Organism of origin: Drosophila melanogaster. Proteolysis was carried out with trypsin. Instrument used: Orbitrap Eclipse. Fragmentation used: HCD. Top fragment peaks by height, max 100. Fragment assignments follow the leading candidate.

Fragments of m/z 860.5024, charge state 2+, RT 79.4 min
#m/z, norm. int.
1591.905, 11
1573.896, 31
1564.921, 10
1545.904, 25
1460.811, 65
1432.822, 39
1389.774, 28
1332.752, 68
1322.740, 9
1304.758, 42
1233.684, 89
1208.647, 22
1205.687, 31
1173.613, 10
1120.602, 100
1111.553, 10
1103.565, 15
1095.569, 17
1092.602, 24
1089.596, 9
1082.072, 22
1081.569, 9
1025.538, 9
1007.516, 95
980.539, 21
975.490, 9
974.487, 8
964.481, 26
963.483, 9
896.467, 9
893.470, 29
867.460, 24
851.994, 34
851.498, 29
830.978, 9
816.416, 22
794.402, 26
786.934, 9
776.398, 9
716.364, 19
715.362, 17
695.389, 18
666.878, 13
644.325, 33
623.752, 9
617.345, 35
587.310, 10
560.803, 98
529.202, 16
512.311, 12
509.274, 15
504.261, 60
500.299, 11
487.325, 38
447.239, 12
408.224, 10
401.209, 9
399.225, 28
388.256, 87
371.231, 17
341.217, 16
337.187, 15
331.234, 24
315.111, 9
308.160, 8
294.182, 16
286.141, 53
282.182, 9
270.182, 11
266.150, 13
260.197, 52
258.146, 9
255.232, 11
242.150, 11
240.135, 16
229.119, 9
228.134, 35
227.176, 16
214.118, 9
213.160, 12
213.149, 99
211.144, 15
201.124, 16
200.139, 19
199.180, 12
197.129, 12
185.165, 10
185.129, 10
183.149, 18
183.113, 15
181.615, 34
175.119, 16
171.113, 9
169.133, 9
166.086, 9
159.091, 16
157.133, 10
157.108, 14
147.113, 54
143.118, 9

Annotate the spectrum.
  147.113 y1+
  260.197 y2+
  331.234 y3+
  388.256 y4+
  487.325 y5+
  500.299 b4+
  794.402 b6+
  893.470 b7+
  447.239 b7++
  1007.516 b8+
  504.261 b8++
  1120.602 b9+
  560.803 b9++
  1233.684 b10+
  617.345 b10++
  1332.752 b11+
  666.878 b11++
  1389.774 b12+
  695.389 b12++
  1460.811 b13+
  1573.896 b14+
  371.231 y4-NH3+
  776.398 b6-H2O+
  1103.565 b9-NH3+
  1092.602 a9+
  1205.687 a10+
  1304.758 a11+
  1432.822 a13+
  1545.904 a14+
  851.498 p-H2O++
  851.994 p-NH3++
  157.133 int(AL-CO)
  185.129 int(AL)
  185.165 int(LV-CO)
  199.180 int(LL-CO)
  200.139 int(NL-CO)
  213.160 int(LV)
  214.118 int(VN)
  227.176 int(LL)
  228.134 int(NL)
  242.150 int(GAL)
  270.182 int(LVG)
  341.217 int(NLL)

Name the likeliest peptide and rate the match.
RPFVYMVNLLVGALK
Confidence: secure

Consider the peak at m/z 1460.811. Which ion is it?
m/z 1460.811 is due to b13+, that is, the first 13 residues (RPFVYMVNLLVGA), charge 1+.

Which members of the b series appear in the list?
b4, b6, b7, b8, b9, b10, b11, b12, b13 and b14.